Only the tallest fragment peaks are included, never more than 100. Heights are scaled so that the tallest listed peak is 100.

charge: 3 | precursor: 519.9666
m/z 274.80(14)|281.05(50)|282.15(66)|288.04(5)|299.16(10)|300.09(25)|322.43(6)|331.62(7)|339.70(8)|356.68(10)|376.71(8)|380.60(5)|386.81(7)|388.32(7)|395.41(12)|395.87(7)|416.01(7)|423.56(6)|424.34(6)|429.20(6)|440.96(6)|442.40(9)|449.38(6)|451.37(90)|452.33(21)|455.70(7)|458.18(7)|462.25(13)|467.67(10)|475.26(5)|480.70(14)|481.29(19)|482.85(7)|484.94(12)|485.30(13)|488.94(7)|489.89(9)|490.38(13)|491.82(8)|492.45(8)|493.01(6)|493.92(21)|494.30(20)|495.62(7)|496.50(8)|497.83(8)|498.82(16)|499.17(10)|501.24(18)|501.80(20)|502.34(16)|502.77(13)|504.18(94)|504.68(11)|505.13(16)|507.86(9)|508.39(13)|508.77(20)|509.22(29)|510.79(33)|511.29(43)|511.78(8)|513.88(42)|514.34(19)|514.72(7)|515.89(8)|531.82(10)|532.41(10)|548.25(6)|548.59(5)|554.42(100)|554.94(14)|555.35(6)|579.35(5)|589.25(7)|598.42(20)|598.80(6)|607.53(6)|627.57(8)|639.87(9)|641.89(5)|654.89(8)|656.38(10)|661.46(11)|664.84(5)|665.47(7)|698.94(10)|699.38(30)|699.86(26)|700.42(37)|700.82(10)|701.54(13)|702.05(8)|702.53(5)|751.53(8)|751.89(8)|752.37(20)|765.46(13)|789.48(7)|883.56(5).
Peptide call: [+304.2071]-LNEQGNFK[+304.2071] (prob. 98%)
Mods: a TMTpro tag on the N-terminus and a TMTpro tag on K8
Monoisotopic mass: 1556.8808 Da
Error: -1.8 ppm
Bond coverage: 5 of 7
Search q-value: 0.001
Organism: Homo sapiens
Observed mass: 1556.878 Da
Order taken from the database: L1-N2, G5-N6
Peak assignments:
- b7++, 554.42
- a2, 504.18
- y1, 451.37
- y6++, 513.88
- y1 13C, 452.33
- y2, 598.42
- b6++, 480.70
- b4++, 395.41
- b3, 661.46
- b2, 532.41
- b4, 789.48
- y5++, 449.38

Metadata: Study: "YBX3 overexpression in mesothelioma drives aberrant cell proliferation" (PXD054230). Organism(s): Homo sapiens. The proteins had been digested by trypsin. The instrument in this experiment was Orbitrap Fusion Lumos; ions were fragmented by CID. Fragment tolerance: 0.5 m/z.